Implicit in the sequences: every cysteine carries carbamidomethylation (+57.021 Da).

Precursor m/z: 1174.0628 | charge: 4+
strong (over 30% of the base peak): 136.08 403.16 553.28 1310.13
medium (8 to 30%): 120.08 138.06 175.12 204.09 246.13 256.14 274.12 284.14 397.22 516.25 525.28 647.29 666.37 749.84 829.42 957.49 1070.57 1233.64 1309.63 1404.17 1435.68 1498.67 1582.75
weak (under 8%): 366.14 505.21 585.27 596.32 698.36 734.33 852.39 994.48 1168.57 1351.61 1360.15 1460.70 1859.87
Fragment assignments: 175.12 is y1; 553.28 is y5; 666.37 is y6; 829.42 is y7; 957.49 is y8; 1070.57 is y9; 1233.64 is y10; 1435.68 is y12; 1582.75 is y13; 1859.87 is y15; 1309.63 is y21(2+); 1360.15 is y22(2+); 274.12 is b2; 403.16 is b3; 516.25 is b4; 647.29 is b5; 734.33 is b6; 994.48 is b8; 1351.61 is b11; 1498.67 is b12; 246.13 is a2; 256.14 is PW-28 internal; 284.14 is PW internal; 397.22 is PWI internal; 505.21 is FNEN internal; 525.28 is PWIQ internal; 596.32 is PWIQA internal; 120.08 is immonium F; 136.08 is immonium Y; 1310.13 is y21(2+) M+1
Top hit: CLELMSLFNENFYLLSTPWIQAYNYFSDYLQYLPGSHR
Confidence: 0.99
Competing matches: nothing close
Mods: only the fixed ones | Precursor mass error: +1.9 ppm | Bonds covered: 20 of 37 | Precursor neutral mass: 4692.222 Da | Stretches of unproven order: C1-L2, L7-F8, N9-N11, Y13-S16, P18-Y23, N24-Y25, S27-D28, P34-H37

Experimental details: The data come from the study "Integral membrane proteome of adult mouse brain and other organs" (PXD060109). The sample is from Mus musculus. Conditions of this sample: genotype: wild type; material: kidney; extract: integral membrane fraction (carbonate-extracted); time: adult. Cleavage enzyme: trypsin.